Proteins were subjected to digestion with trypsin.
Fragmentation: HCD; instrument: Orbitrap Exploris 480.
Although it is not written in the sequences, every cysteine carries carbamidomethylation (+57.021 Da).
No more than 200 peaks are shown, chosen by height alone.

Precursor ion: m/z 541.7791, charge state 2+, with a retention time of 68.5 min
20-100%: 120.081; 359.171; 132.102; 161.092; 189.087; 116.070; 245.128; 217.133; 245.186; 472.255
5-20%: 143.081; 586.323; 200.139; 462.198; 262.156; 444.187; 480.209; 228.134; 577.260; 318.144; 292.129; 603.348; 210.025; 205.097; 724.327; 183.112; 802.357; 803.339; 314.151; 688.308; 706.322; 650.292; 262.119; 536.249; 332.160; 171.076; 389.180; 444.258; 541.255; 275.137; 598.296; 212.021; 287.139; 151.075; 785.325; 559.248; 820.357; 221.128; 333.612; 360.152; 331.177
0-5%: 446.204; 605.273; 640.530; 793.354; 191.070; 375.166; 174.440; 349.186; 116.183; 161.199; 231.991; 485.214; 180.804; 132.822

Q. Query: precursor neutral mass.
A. That works out to 1081.544 Da: (m/z − 1.00728) × 2.

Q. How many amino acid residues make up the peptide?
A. Residues: 10.

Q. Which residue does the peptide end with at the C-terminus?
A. Leucine or isoleucine, i.e. L/I.

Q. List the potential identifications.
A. STFGSPFNLL (99%)

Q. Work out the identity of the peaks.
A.
  132.102 y1
  245.186 y2
  603.348 y5
  189.087 b2
  480.209 b5
  577.260 b6
  724.327 b7
  586.323 y5-NH3
  171.076 b2-H2O
  318.144 b3-H2O
  375.166 b4-H2O
  462.198 b5-H2O
  559.248 b6-H2O
  706.322 b7-H2O
  820.357 b8-H2O
  161.092 a2
  200.139 int NL-CO
  205.097 int FG
  217.133 int PF-CO
  228.134 int NL
  245.128 int PF
  262.119 int FN
  292.129 int FGS
  314.151 int SPF-H2O
  332.160 int SPF
  359.171 int PFN
  389.180 int FGSP
  446.204 int SPFN
  472.255 int PFNL
  120.081 immonium F